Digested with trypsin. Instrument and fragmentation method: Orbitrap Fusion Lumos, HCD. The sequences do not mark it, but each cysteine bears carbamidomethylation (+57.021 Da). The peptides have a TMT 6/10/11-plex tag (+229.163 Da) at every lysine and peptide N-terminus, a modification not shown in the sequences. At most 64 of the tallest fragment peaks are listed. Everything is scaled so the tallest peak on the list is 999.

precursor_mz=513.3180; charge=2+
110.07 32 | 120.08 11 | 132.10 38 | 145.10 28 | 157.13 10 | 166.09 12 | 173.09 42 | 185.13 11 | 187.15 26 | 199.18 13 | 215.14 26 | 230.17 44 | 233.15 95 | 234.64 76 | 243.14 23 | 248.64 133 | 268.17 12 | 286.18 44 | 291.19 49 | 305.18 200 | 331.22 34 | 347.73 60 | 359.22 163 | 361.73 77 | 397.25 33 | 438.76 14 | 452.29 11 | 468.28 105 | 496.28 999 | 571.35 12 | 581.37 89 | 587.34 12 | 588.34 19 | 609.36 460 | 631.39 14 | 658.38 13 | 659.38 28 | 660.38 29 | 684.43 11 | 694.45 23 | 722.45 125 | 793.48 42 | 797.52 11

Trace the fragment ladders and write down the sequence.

The uncharged mass of the precursor at m/z 513.3180 (2+) is 1024.621 Da.

Starting from a proton (1.007), the b series reads from the N-terminus:
b1 359.22: +358.21 = E with the terminal +229.16
b2 496.28: +137.06 = H
b3 609.36: +113.08 = L/I
b4 722.45: +113.09 = L/I
b5 793.48: +71.03 = A
MH+ - H2O - last b ion: 214.14 = a gap consistent with L/I + T

That gives EHLLA<gap 214.14>; these steps do not settle the rest. Leu and Ile weigh the same, so both are written L.

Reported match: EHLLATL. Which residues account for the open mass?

Gap 214.14 -> TL (214.132)
The peptide's calculated mass is 1024.612 Da.

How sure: secure, 99%
Fragment annotation: Imm-H at 110.07 | y1+ at 132.10 | internal AT-CO at 145.10 | internal LA-CO at 157.13 | internal AT at 173.09 | internal LA at 185.13 | y2-H2O+ at 215.14 | whole tag at 230.17 | y2+ at 233.15 | y3-H2O+ at 286.18 | a1+ at 331.22 | b1+ at 359.22 | b4++ at 361.73 | b5++ at 397.25 | b6-H2O++ at 438.76 | a2+ at 468.28 | b2+ at 496.28 | a3+ at 581.37 | b3+ at 609.36 | a4+ at 694.45 | b4+ at 722.45 | b5+ at 793.48